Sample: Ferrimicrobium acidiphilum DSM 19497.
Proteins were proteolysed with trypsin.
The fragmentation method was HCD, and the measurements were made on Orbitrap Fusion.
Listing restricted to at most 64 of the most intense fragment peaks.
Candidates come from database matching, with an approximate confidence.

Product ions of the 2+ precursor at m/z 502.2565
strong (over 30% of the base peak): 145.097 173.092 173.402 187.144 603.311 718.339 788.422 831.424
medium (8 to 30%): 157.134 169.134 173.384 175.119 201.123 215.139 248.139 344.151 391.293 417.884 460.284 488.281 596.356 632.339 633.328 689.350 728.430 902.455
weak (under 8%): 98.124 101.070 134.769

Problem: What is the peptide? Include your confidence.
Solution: TALDDLAER
ID confidence: 0.99
Alternative assignments: none close

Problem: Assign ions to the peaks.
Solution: y7 at 831.424; y6 at 718.339; a2 at 145.097; b2 at 173.092; y5 at 603.311; y4 at 488.281; y8 at 902.455; y1 at 175.119

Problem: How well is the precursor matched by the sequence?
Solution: Calculated m/z: 502.2564; error: +0.3 ppm.

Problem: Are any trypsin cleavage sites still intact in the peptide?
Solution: Count: 0.